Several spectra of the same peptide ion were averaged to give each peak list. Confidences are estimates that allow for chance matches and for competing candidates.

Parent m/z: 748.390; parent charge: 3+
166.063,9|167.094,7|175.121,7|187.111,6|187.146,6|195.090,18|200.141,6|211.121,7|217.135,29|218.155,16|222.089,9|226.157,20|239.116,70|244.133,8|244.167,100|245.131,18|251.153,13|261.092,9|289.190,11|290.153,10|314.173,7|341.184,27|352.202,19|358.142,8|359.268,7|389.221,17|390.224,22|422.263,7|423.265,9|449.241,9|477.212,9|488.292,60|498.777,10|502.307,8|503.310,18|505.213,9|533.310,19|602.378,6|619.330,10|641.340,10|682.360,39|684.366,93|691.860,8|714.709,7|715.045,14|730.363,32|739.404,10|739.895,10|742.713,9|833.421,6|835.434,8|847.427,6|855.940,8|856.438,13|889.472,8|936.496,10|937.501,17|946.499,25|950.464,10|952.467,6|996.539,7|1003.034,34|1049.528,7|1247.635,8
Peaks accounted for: 218.16 (y2), 289.19 (y3), 533.31 (y5), 835.43 (y8), 950.46 (y9), 1049.53 (y10), 1247.64 (y12), 889.47 (y16^2), 946.50 (y17^2), 1003.03 (y18^2), 714.71 (y19^3), 239.12 (b2), 352.20 (b3), 449.24 (b7^2), 996.54 (b8), 498.78 (b8^2), 855.94 (b15^2), 200.14 (y2-H2O), 937.50 (y17-H2O^2), 847.43 (b15-NH3^2), 211.12 (a2), 742.71 (prec-NH3^3), 290.15 (internal-FAA), 715.05 (y19^3 13C), 856.44 (b15^2 13C)
Call: THLNFQRVPTVDTSNPFAAK (prob. 99%)
Chemical formula: C100H155N29O30
Theoretical neutral mass: 2242.1495 Da
Matched intensity: 33%
Backbone bonds with an ion: 12 of 19
From protein: Probable phosphoribulokinase (prkB, P0AEX5)
Order not shown by the fragments: F5-R7, P9-T10, T13-N15, P16-F17, A19-K20

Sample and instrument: Derived from Escherichia coli. Precursor fragmentation: HCD.